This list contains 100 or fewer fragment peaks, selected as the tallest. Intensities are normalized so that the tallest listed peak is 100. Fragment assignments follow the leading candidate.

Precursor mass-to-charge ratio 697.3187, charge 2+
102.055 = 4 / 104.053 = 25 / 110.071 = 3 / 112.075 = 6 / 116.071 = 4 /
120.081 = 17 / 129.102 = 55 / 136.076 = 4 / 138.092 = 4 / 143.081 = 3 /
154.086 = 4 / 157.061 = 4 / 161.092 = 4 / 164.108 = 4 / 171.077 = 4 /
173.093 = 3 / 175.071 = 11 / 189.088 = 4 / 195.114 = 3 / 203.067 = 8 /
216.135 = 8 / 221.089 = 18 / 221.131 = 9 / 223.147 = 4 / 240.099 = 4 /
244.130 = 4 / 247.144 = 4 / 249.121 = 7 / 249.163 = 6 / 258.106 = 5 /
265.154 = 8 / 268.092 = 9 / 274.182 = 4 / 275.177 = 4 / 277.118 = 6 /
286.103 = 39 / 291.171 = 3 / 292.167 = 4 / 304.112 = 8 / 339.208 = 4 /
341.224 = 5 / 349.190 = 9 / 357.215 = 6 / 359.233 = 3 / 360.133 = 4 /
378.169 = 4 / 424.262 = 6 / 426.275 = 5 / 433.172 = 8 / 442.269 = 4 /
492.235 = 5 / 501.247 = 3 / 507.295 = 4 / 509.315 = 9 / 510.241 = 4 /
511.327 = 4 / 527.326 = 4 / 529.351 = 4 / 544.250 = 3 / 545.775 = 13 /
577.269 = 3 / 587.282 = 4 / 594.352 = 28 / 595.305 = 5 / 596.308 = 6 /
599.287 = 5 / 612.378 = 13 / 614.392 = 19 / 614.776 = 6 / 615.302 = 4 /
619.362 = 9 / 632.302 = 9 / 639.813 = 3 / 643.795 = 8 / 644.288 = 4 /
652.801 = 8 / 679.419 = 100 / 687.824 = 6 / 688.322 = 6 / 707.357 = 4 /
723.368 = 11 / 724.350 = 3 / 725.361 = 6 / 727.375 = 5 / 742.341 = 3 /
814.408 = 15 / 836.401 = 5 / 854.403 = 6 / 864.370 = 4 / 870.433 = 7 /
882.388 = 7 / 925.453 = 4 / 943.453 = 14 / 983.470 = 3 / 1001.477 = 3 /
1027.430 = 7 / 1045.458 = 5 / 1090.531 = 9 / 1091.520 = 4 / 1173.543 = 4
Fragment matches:
m/z 102.055: immonium E
m/z 104.053: immonium M
m/z 120.081: immonium F
m/z 136.076: immonium Y
m/z 175.071: a2
m/z 203.067: b2
m/z 221.089: y2
m/z 286.103: b3-H2O
m/z 304.112: b3
m/z 349.190: y3
m/z 378.169: TFE internal
m/z 433.172: b4-H2O
m/z 507.295: KSYK internal
m/z 510.241: SYKM internal
m/z 545.775: y9²⁺
m/z 587.282: b10²⁺
m/z 596.308: y10²⁺
m/z 599.287: y5
m/z 639.813: y11²⁺
m/z 643.795: b11-H2O²⁺
m/z 644.288: b11-NH3²⁺
m/z 652.801: b11²⁺
m/z 688.322: precursor-H2O²⁺
m/z 727.375: y6
m/z 814.408: y7
m/z 854.403: a8
m/z 864.370: b8-H2O
m/z 882.388: b8
m/z 925.453: y8-H2O
m/z 943.453: y8
m/z 1027.430: b9-H2O
m/z 1045.458: b9
m/z 1090.531: y9
m/z 1091.520: y9 M+1
m/z 1173.543: b10
Likeliest peptide: DSTFESKSYKMA (prob. 0.99)
PTMs: none | Elemental formula: C60H92N14O22S | Precursor mass error: -0.2 ppm | Backbone bonds with an ion: 11 of 11 | Source protein: Fibrinogen alpha chain (FGA, P02671) | Protein positions: 593-604

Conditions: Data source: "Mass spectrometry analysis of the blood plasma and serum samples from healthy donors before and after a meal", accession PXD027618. The biological material was derived from Homo sapiens. No enzymatic digestion preceded the measurement of these peptides. The instrument used was Q Exactive HF.